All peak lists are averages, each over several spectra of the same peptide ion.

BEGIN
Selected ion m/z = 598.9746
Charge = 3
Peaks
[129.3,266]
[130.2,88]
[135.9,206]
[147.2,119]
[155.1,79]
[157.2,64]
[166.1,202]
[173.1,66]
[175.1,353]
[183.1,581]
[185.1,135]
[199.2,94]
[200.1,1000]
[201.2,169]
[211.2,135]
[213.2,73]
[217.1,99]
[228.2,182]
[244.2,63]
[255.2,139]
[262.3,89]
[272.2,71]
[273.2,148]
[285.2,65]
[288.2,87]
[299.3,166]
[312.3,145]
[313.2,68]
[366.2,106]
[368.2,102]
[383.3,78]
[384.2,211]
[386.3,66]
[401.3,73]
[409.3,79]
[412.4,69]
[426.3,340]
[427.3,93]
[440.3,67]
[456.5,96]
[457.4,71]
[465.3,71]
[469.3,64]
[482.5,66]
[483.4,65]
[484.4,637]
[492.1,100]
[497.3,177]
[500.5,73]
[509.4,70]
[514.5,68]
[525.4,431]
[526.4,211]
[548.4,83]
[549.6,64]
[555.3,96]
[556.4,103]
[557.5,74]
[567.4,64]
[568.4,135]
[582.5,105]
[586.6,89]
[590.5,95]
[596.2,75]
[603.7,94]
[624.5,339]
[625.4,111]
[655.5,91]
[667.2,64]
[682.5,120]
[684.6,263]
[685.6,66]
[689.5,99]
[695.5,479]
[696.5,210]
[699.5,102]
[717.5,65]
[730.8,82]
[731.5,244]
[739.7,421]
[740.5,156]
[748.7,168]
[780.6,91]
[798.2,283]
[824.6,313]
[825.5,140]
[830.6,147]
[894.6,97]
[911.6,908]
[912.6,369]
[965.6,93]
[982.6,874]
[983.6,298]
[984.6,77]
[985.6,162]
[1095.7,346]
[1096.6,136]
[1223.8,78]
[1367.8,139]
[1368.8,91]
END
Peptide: AQVQ[+0.9840]GSQLASEAVVNHR
Confidence: 80%
Alternative assignments: AQVQGSQ[+0.9840]LASEAVVNHR 15%
The peaks do not settle the modification site.
Assigned peaks for the leading candidate: y1 (175.1), y2 (312.3), y3 (426.3), y4 (525.4), y5 (624.5), y6 (695.5), y7 (824.6), y8 (911.6), y8(2+) (456.5), y9 (982.6), y9(2+) (492.1), y10 (1095.7), y10(2+) (548.4), y10(3+) (366.2), y11 (1223.8), y13 (1367.8), y13(2+) (684.6), b2 (200.1), b3 (299.3), b12(2+) (586.6), y3-NH3 (409.3), y9-NH3 (965.6), b2-NH3 (183.1), b6-NH3 (555.3), y3 13C (427.3), y5 13C (625.4), y6 13C (696.5), y7 13C (825.5), y8 13C (912.6), y9 13C (983.6), y10 13C (1096.6), y13 13C (1368.8)

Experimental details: Species of origin: Zea mays. The data were collected using HCD fragmentation. Fragments were measured at unit resolution, so match them within 0.5 m/z.